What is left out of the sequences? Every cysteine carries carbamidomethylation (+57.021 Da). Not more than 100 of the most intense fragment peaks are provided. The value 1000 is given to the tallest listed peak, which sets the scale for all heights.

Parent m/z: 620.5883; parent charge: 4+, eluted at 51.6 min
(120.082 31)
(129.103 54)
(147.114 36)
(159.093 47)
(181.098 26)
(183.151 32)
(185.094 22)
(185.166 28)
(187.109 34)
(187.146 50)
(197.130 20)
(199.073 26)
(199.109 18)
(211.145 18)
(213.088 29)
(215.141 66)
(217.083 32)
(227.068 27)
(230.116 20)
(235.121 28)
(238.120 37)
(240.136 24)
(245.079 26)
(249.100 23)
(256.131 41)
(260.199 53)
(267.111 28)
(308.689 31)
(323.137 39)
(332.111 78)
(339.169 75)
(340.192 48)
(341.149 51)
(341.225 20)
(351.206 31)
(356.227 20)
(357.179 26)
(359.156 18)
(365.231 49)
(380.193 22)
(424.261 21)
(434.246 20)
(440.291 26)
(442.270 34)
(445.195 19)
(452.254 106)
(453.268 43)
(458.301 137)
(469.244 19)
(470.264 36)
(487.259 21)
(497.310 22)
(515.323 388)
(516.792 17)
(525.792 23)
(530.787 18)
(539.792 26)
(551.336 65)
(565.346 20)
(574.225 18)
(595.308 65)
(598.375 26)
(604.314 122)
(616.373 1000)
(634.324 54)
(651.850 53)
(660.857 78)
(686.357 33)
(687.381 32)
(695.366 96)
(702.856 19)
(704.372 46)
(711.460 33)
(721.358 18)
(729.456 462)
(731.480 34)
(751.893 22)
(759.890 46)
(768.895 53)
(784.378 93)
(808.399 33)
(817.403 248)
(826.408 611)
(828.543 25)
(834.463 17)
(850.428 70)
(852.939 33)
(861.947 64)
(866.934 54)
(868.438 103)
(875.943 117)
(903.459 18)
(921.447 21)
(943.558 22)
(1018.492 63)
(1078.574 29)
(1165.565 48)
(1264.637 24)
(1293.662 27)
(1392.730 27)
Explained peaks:
y1 +K	147.114
y2 +I	260.199
y4 +PT	458.301
y5 +G	515.323
y6 +T	616.373
y6 2+	308.689
y7 +I	729.456
y7 2+	365.231
y9 +DV	943.558
b3 +Q[+0.9840]TQ	359.156
b4 +K	487.259
b5 +F	634.324
b7 +PH	868.438
b9 +PI	1078.574
b9 2+	539.792
b10 2+ +E	604.314
b11 2+ +I	660.857
b12 2+ +S	704.372
b13 2+ +E	768.895
b14 2+ +D	826.408
b15 2+ +V	875.943
y1-H2O	129.103
y4-H2O	440.291
y5-H2O	497.310
y7-H2O 2+	356.227
b2-H2O	213.088
b3-H2O	341.149
b4-H2O	469.244
b7-H2O	850.428
b9-H2O 2+	530.787
b10-H2O 2+	595.308
b11-H2O 2+	651.850
b12-H2O 2+	695.366
b13-H2O 2+	759.890
b14-H2O 2+	817.403
b15-H2O 2+	866.934
int PT-H2O	181.098
int PI-CO	183.151
int IT-CO	187.146
int IT-H2O	197.130
int SE-H2O	199.073
int PT	199.109
int PI	211.145
int IT	215.141
int SE	217.083
int ED-H2O	227.068
int TQ	230.116
int PH	235.121
int TGP-H2O	238.120
int ED	245.079
int TGP	256.131
int SED	332.111
int PIE	340.192
int TGPT	357.179
int ISED	445.195
immonium F	120.082
Match: Q[+0.9840]TQKFPHPIEISEDVITGPTIK
Match probability: 70%
Other possibilities: QTQ[+0.9840]KFPHPIEISEDVITGPTIK (prob. 30%)
Positional isomers that this scan does not fully resolve.

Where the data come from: The sample is from Homo sapiens. For digestion, trypsin was used. Fragmented by HCD.